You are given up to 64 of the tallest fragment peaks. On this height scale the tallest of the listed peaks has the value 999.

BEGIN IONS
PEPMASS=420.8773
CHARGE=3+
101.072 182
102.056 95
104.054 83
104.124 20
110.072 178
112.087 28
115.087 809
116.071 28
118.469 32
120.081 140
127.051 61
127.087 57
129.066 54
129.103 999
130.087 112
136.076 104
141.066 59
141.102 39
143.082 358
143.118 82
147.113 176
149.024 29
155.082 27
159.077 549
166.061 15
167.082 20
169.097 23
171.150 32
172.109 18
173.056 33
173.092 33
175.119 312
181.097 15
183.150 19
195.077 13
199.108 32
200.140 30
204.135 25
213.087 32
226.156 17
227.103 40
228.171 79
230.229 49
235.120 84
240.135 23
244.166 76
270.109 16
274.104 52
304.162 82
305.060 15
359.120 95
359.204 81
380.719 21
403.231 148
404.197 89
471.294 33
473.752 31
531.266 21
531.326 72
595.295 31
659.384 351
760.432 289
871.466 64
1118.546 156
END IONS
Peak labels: y1 +R = 175.119, y2 +E = 304.162, y3 +V = 403.231, y4 +K = 531.326, y6 +GA = 659.384, y7 +T = 760.432, y7++ = 380.719, y8++ +E[Carbamidomethyl] = 473.752, y9++ +D = 531.266, y10 +G = 1118.546, y11++ +A = 595.295, b2 +AA = 143.082, a2 = 115.087, a3 = 172.109, int(GDE[Carbamidomethyl]) = 359.120, immonium E = 102.056, immonium R-NH3 = 112.087
Putative peptide: AAGDE[Carbamidomethyl]TGAKVER, about even; alternatively AAGD[Carbamidomethyl]ETGAKVER, less likely
The peaks do not settle the modification site.
Observed mass: 1259.610 Da

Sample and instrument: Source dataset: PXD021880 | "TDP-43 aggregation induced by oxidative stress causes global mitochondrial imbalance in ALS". The biological source of the sample is Mus musculus. The protease used was trypsin. The data come from Q Exactive HF. These are deconvoluted peaks, so an ion of higher charge, the precursor included, can appear at its 1+ m/z.